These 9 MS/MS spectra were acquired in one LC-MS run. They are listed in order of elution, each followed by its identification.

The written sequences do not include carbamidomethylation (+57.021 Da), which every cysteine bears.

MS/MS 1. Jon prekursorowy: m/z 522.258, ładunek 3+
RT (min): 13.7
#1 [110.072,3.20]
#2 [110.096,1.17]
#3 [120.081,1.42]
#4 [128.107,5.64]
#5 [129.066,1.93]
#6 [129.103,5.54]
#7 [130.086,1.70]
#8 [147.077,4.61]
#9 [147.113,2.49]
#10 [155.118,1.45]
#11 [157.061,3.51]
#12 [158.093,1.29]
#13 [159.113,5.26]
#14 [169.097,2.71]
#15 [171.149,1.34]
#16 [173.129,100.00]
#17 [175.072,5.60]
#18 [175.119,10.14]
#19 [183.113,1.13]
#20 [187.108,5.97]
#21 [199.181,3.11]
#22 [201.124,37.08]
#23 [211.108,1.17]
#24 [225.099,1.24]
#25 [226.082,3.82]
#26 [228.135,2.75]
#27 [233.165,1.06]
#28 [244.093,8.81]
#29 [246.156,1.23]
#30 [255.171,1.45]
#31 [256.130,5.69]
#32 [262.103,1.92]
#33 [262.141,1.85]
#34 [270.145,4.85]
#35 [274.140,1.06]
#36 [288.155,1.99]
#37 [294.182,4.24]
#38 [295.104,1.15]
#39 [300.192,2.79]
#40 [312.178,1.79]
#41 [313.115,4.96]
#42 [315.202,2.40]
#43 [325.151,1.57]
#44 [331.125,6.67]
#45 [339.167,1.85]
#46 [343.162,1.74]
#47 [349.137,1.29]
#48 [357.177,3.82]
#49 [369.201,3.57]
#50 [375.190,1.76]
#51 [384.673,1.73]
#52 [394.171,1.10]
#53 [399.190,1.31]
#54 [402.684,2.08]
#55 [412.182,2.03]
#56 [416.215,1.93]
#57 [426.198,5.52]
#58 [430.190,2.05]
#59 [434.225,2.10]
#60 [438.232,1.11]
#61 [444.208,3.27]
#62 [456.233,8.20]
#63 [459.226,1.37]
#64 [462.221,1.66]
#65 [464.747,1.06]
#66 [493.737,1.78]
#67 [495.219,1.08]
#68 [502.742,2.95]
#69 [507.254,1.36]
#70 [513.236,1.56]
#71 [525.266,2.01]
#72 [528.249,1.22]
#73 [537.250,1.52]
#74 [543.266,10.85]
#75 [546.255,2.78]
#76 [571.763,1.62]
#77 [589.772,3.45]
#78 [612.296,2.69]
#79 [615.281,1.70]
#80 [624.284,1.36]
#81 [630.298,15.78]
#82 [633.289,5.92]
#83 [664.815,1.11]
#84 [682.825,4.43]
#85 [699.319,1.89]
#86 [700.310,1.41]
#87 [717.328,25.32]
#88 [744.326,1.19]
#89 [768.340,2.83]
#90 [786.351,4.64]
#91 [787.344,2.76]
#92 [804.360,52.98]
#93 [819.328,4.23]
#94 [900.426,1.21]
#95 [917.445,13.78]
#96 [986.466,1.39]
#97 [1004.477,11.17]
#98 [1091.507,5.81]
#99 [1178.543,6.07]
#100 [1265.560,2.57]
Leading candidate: TVVSSSSLSSSSSGHR
Estimated confidence: 99%
Could also be: none
Bonds covered: 14 of 15
Annotation: imm H at 110.072; int(SS-28) at 147.077; int(SS-18) at 157.061; y1-17 at 158.093; int(VS-28) at 159.113; int(VS-18) at 169.097; a2 at 173.129; int(SS) at 175.072; y1 at 175.119; b2-18 at 183.113; int(VS) at 187.108; b2 at 201.124; int(SSS-18) at 244.093; int(VSS-18) at 256.130; int(SSS) at 262.103; int(SSL-18) at 270.145; int(VSS) at 274.140; int(SSL) at 288.155; b3 at 300.192; y2 at 312.178; int(SSSS) at 349.137; y3 at 369.201; int(SSSL) at 375.190; y8-17(2+) at 394.171; y8(2+) at 402.684; y4 at 456.233; y9(2+) at 459.226; y10-18(2+) at 493.737; y10(2+) at 502.742; y11-18(2+) at 537.250; y5 at 543.266; y11(2+) at 546.255; y12(2+) at 589.772; y13-18(2+) at 624.284; y6 at 630.298; y13(2+) at 633.289; y14(2+) at 682.825; y7-18 at 699.319; y7 at 717.328; y8-18 at 786.351; y8 at 804.360; y9-17 at 900.426; y9 at 917.445; y10-18 at 986.466; y10 at 1004.477; y11 at 1091.507; y12 at 1178.543

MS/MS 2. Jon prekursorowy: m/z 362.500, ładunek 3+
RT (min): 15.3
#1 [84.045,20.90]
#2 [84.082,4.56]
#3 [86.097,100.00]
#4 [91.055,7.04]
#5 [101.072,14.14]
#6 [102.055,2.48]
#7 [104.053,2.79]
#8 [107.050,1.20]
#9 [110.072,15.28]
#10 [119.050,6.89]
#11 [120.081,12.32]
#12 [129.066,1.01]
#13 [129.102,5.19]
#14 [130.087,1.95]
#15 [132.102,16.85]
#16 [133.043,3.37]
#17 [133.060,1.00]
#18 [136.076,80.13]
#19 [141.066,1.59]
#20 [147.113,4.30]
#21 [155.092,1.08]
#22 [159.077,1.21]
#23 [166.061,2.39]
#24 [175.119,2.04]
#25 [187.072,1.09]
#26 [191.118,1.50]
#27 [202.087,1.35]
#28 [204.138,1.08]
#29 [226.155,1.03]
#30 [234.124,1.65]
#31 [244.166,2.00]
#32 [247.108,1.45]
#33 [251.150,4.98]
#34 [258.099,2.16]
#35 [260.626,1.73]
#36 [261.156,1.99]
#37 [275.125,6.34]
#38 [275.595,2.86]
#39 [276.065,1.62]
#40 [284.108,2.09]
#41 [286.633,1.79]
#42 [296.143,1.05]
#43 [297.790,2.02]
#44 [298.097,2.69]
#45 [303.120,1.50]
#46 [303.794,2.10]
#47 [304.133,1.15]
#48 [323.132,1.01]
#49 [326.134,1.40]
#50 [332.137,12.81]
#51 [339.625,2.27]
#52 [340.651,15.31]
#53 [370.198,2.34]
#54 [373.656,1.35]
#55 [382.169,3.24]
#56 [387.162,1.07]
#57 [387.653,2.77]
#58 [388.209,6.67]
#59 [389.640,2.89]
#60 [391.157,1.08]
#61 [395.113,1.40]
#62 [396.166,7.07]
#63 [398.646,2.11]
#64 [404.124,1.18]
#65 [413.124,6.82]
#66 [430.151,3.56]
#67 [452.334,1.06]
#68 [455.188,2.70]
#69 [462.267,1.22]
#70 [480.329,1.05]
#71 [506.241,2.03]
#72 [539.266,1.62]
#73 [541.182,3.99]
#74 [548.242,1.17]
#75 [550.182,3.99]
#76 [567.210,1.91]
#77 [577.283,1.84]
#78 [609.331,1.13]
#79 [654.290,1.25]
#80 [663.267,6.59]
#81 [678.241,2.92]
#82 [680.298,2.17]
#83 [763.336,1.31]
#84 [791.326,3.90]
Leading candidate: IHHCDQYL
Estimated confidence: 99%
Could also be: none
Bonds covered: 6 of 7
Annotation: imm Q-17 at 84.045; imm L/I at 86.097; imm Q at 101.072; imm H at 110.072; y1 at 132.102; imm C(cam) at 133.043; imm Y at 136.076; b2 at 251.150; int(HH) at 275.125; int(CD) at 276.065; int(HC) at 298.097; b5-18(2+) at 323.132; b5(2+) at 332.137; b3-18 at 370.198; b6-18(2+) at 387.162; b6-17(2+) at 387.653; b3 at 388.209; b6(2+) at 396.166; int(CDQ) at 404.124; int(HCD) at 413.124; int(HCDQ) at 541.182; b4 at 548.242; int(HHCD) at 550.182; b5 at 663.267; a6 at 763.336; b6 at 791.326

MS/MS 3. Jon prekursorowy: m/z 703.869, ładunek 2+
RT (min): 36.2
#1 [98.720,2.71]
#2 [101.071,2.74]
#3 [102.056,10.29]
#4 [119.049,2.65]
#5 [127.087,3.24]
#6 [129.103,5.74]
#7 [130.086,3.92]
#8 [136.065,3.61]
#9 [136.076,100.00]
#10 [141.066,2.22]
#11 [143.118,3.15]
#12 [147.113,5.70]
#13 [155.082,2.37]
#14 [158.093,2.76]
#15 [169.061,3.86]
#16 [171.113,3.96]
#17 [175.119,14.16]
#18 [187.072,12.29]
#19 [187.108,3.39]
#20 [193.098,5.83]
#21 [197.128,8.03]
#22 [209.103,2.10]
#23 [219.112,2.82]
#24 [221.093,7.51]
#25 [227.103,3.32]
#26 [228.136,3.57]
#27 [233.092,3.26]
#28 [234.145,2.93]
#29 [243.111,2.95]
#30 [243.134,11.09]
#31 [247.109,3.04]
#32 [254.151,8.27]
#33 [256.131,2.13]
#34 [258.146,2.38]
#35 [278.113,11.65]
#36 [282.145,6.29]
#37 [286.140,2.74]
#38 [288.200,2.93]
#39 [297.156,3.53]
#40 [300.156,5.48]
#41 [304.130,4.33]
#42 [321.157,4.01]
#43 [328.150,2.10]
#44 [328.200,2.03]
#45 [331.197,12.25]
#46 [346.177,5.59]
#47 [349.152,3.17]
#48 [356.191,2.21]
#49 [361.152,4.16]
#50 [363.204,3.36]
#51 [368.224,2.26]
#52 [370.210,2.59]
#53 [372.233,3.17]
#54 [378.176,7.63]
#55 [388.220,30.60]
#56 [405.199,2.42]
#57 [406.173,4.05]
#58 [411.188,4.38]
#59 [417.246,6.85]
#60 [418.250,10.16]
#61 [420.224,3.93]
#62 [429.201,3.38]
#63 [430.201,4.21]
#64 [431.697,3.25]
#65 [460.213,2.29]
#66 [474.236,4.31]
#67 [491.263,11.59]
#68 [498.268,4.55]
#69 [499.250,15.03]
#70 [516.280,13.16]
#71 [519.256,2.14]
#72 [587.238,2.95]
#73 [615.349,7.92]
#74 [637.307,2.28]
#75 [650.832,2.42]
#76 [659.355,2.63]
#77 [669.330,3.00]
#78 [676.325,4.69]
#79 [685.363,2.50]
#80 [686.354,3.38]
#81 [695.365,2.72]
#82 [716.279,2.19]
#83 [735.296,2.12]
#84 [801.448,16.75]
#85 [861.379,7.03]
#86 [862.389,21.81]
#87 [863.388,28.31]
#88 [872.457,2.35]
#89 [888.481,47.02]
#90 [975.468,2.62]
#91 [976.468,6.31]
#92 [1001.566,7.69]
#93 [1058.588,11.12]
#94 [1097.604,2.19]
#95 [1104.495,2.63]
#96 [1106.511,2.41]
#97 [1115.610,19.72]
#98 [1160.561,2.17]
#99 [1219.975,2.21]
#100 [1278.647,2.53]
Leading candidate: AGYGGLSVSVQGPSK
Estimated confidence: 99%
Could also be: none
Bonds covered: 11 of 14
Annotation: a2 at 101.071; int(GP-28) at 127.087; y1-18 at 129.103; y1-17 at 130.086; imm Y at 136.076; int(GL-28) at 143.118; y1 at 147.113; int(GP) at 155.082; int(GL) at 171.113; int(SV) at 187.108; int(GY-28) at 193.098; int(GY) at 221.093; int(VQ) at 228.136; y2 at 234.145; int(GLS) at 258.146; int(GYG) at 278.113; a4 at 321.157; y3 at 331.197; b4 at 349.152; y4-18 at 370.210; a5 at 378.176; y4 at 388.220; b5 at 406.173; a6 at 491.263; y5-18 at 498.268; y5-17 at 499.250; y5 at 516.280; b6 at 519.256; y6 at 615.349; p-17(2+) at 695.365; y8 at 801.448; y9 at 888.481; y10 at 1001.566; y11 at 1058.588; y12-18 at 1097.604; y12 at 1115.610

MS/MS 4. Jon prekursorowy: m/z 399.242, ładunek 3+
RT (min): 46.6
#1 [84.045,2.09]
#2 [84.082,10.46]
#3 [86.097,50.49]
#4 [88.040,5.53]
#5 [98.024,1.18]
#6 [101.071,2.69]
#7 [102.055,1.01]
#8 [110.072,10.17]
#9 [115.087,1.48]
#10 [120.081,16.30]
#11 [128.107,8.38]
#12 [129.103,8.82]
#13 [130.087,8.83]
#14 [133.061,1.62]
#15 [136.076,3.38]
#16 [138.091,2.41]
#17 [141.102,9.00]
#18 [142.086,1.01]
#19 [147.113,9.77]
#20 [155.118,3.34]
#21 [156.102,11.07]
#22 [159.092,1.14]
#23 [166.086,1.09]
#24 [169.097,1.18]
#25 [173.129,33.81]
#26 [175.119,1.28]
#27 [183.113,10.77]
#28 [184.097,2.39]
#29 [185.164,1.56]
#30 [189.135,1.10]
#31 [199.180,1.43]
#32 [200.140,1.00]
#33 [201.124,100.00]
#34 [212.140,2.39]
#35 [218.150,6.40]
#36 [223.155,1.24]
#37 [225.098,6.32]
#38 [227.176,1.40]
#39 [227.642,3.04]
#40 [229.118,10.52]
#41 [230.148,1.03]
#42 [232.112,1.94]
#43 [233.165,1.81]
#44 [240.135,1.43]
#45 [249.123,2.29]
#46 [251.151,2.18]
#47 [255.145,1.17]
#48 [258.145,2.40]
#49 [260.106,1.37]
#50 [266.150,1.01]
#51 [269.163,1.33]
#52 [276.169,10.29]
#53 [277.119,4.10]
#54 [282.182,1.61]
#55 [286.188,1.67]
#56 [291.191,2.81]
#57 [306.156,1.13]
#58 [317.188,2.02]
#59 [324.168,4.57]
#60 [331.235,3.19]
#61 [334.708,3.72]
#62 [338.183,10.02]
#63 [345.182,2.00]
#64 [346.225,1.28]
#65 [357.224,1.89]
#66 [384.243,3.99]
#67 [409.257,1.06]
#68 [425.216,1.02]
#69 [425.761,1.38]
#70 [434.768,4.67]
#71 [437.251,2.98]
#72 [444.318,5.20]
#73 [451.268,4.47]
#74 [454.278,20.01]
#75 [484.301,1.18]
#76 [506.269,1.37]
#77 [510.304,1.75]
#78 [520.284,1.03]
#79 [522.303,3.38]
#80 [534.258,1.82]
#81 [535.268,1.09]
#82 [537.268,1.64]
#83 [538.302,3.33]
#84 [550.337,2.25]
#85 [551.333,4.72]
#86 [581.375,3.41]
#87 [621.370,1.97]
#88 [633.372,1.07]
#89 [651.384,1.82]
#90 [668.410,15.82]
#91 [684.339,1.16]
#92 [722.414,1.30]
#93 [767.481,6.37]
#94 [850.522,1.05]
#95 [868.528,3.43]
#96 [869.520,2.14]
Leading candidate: DIVTVSHLLAK
Estimated confidence: 99%
Could also be: none
Bonds covered: 9 of 10
Annotation: imm K-17 at 84.082; imm L/I at 86.097; a1 at 88.040; imm H at 110.072; y1-18 at 129.103; y1-17 at 130.087; y1 at 147.113; int(LL-28) at 199.180; y2-18 at 200.140; a2 at 201.124; y2 at 218.150; int(HL-28) at 223.155; int(SH) at 225.098; int(LL) at 227.176; b2 at 229.118; int(HL) at 251.151; y5(2+) at 291.191; int(VSH-18) at 306.156; int(VSH) at 324.168; y3 at 331.235; y6(2+) at 334.708; int(SHL) at 338.183; y7(2+) at 384.243; int(TVSH) at 425.216; y8-18(2+) at 425.761; y8(2+) at 434.768; int(VSHL) at 437.251; y4 at 444.318; int(SHLL) at 451.268; y9(2+) at 484.301; y5 at 581.375; y6-17 at 651.384; y6 at 668.410; y7 at 767.481; y8-18 at 850.522; y8 at 868.528

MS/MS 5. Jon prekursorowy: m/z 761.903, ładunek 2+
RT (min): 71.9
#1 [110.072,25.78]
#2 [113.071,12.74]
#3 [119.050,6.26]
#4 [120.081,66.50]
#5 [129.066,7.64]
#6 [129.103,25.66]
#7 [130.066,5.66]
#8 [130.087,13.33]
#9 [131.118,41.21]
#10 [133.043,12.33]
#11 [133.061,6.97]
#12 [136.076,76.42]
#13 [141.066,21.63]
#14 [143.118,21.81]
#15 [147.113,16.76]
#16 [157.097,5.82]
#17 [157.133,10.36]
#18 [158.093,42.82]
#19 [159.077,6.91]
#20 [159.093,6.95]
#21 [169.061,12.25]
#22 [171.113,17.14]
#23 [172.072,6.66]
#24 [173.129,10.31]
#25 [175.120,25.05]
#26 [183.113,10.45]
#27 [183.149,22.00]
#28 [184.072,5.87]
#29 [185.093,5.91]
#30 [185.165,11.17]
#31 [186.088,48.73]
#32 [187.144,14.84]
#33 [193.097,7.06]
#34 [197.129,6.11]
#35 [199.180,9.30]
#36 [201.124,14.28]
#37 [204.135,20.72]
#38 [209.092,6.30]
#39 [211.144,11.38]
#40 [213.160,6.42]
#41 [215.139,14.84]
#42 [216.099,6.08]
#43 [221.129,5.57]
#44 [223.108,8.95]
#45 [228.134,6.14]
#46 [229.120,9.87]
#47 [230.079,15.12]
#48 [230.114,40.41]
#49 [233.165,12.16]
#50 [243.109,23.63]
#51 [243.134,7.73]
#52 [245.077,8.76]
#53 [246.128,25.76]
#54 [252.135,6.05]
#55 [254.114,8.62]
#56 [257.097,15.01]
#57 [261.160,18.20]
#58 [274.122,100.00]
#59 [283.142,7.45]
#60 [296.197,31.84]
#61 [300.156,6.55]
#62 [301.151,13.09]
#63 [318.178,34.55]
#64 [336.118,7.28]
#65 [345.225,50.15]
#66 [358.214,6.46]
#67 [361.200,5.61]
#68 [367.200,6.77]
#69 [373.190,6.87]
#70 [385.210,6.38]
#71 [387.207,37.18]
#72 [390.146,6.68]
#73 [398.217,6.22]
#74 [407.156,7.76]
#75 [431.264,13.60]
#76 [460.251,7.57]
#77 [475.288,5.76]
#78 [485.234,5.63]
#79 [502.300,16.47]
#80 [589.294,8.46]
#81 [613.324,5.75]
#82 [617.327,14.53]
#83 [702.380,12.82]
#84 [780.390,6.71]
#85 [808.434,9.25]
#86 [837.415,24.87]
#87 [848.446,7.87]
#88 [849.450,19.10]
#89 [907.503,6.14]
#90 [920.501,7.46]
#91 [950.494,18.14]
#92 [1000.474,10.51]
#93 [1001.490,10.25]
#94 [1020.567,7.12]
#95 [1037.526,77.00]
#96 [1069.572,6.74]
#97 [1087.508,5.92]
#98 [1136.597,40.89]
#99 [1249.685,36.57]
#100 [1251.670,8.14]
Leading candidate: LCLVSTFLEDGIR
Estimated confidence: 99%
Could also be: none
Bonds covered: 10 of 12
Annotation: imm F at 120.081; imm C(cam) at 133.043; y1-17 at 158.093; y1 at 175.120; a2 at 246.128; b2 at 274.122; y3 at 345.225; int(CLV) at 373.190; b3 at 387.207; y4 at 460.251; y5 at 589.294; y6 at 702.380; y7 at 849.450; y8 at 950.494; y9 at 1037.526; y10 at 1136.597; y11 at 1249.685

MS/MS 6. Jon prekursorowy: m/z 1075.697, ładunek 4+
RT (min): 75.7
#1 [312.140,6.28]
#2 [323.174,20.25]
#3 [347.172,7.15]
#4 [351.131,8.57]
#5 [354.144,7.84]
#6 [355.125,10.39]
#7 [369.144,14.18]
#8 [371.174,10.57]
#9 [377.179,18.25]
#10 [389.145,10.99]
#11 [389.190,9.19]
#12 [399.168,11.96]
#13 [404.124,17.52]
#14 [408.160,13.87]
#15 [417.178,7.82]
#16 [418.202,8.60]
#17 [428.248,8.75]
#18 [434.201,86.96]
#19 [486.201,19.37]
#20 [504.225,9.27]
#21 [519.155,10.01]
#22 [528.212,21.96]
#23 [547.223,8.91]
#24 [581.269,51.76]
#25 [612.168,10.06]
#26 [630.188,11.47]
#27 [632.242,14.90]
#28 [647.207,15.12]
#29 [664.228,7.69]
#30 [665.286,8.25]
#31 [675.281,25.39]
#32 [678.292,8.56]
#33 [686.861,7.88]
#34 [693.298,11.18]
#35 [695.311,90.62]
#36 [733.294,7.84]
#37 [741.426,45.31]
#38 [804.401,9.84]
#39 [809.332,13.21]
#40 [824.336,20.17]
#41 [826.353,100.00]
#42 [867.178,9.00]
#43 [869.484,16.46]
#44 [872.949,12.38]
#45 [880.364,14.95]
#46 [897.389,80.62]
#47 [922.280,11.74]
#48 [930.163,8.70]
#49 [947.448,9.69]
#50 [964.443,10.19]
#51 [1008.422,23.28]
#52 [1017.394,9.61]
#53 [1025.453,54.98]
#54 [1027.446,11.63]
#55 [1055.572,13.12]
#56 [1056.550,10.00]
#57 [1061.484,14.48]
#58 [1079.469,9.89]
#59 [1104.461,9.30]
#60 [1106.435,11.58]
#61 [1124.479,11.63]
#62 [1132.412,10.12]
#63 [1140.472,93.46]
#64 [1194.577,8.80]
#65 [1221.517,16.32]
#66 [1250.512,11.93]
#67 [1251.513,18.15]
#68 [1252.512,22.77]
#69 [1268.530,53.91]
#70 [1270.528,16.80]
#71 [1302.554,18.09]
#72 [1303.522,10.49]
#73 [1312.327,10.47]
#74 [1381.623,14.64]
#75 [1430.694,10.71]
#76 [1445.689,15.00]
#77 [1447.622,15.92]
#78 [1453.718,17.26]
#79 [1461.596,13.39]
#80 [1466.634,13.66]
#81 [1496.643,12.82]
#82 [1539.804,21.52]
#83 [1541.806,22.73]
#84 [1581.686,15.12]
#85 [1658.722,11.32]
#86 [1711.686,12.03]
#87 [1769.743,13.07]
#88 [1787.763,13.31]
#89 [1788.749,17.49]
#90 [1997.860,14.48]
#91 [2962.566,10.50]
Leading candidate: EGVMEFMLNNHPLDCPICDQGGECDLQDQAMNFGSDR
Estimated confidence: 99%
Could also be: none
Bonds covered: 17 of 36
Annotation: int(CPI) at 371.174; y3 at 377.179; b4-18 at 399.168; int(CDQ) at 404.124; int(MEF) at 408.160; b4 at 417.178; y4 at 434.201; int(PLDC) at 486.201; y9-18(2+) at 504.225; b5-18 at 528.212; y5 at 581.269; b6-18 at 675.281; y6-17 at 678.292; b6 at 693.298; y6 at 695.311; y7-17 at 809.332; b7 at 824.336; y7 at 826.353; y8-17 at 880.364; y8 at 897.389; y9-17 at 1008.422; y9 at 1025.453; b18(2+) at 1079.469; y10 at 1140.472; y11-18 at 1250.512; y11-17 at 1251.513; y11-17 13C at 1252.512; y11 at 1268.530; b11 at 1302.554; y12 at 1381.623; y13 at 1496.643; b15-18 at 1769.743; b15 at 1787.763

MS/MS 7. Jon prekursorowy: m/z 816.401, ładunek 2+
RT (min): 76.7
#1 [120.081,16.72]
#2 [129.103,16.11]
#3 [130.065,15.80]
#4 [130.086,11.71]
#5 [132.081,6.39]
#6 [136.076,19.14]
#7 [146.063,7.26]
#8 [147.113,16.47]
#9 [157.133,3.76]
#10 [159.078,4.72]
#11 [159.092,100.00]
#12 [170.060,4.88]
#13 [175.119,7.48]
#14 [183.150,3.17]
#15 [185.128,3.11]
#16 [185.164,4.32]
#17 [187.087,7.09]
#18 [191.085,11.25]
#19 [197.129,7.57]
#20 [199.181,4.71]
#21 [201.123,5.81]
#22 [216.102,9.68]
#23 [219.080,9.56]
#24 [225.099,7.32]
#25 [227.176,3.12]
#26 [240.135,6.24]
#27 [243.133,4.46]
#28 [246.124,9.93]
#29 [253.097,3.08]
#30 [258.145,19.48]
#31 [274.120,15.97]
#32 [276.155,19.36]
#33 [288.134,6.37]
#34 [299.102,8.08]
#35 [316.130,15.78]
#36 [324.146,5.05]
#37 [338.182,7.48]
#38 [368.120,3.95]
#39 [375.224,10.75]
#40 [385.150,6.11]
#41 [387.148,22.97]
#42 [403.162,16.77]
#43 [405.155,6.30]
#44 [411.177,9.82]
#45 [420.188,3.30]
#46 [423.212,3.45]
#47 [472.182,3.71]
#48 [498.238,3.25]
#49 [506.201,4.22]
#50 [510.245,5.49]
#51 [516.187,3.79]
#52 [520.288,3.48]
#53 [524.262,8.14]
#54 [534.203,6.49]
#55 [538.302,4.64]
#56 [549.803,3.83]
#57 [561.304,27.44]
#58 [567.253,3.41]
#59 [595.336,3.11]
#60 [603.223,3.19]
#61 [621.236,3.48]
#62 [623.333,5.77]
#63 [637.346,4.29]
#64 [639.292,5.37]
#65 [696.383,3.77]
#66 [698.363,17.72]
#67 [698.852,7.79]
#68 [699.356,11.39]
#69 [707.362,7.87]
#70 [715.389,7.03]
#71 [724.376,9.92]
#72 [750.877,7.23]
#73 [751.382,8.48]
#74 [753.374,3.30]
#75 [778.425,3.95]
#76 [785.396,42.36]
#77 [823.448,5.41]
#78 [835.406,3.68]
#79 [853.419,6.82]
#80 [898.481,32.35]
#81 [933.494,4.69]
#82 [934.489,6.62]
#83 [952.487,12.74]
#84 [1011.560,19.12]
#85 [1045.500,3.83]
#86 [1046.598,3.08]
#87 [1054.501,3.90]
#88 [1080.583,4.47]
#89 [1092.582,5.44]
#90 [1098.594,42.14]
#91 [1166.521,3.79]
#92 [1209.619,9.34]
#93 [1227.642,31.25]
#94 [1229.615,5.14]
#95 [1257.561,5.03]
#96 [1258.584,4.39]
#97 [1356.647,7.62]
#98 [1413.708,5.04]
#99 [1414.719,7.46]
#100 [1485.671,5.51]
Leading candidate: MSWESLLSHWVEK
Estimated confidence: 99%
Could also be: none
Bonds covered: 12 of 12
Annotation: y1-18 at 129.103; y1-17 at 130.086; y1 at 147.113; imm W at 159.092; a2 at 191.085; int(LL-28) at 199.181; int(SL) at 201.123; b2 at 219.080; int(SH) at 225.099; int(LL) at 227.176; int(SW-28) at 246.124; y2-18 at 258.145; int(SW) at 274.120; y2 at 276.155; int(WE-28) at 288.134; int(WE) at 316.130; int(HW) at 324.146; int(LSH) at 338.182; y3 at 375.224; int(SWE-18) at 385.150; b3-18 at 387.148; int(SWE) at 403.162; b3 at 405.155; int(SHW) at 411.177; int(HWV) at 423.212; int(SHWV) at 510.245; b4-18 at 516.187; int(LSHW) at 524.262; b4 at 534.203; y9(2+) at 549.803; y4 at 561.304; b5-18 at 603.223; b5 at 621.236; y5 at 698.363; y11-17(2+) at 698.852; y11-17(2+) 13C at 699.356; y11(2+) at 707.362; y12(2+) at 750.877; y12(2+) 13C at 751.382; y6 at 785.396; y7 at 898.481; y8 at 1011.560; y9-18 at 1080.583; y9 at 1098.594; y10-18 at 1209.619; y10 at 1227.642; b10 at 1257.561; b11 at 1356.647; y11 at 1413.708; y11 13C at 1414.719; b12 at 1485.671

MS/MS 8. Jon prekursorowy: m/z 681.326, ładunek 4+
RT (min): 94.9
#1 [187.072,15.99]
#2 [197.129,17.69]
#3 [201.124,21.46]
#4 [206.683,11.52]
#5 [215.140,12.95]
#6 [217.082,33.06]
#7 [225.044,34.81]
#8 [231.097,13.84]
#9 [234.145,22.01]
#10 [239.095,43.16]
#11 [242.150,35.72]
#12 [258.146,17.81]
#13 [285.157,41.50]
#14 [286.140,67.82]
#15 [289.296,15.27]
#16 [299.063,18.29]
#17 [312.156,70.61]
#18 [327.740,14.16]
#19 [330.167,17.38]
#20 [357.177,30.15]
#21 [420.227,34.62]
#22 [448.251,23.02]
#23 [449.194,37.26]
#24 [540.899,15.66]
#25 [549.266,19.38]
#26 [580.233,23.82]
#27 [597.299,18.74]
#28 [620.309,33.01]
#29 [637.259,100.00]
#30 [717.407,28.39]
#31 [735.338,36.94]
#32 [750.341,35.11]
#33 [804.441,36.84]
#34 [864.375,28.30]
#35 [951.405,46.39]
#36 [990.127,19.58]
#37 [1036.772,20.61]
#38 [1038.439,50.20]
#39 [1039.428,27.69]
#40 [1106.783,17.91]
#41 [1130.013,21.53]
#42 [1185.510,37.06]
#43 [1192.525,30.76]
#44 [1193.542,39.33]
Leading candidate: DAVAIEQEFLTEALPVDMIGMNCR
Estimated confidence: 90%
Could also be: none
Bonds covered: 8 of 23
Annotation: b2 at 187.072; int(AVA) at 242.150; a3 at 258.146; b3 at 286.140; int(PVD) at 312.156; b4 at 357.177; y3 at 449.194; y4 at 580.233; y5 at 637.259; y6 at 750.341; y10 at 1192.525

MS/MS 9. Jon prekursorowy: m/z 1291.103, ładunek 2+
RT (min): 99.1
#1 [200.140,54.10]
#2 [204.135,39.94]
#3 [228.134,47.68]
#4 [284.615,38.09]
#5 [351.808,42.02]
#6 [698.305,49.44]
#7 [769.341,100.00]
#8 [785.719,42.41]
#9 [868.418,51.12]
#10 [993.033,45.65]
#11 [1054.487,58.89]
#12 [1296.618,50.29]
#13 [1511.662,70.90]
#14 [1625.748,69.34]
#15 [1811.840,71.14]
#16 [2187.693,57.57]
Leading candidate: NIEDVEAWLSELEGQVASEDYGK
Estimated confidence: 90%
Could also be: none
Bonds covered: 6 of 22
Annotation: a2 at 200.140; y2 at 204.135; b2 at 228.134; y6 at 698.305; y7 at 769.341; y8 at 868.418; y14 at 1511.662

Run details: Protein digestion was performed with trypsin. Fragmentation method: HCD.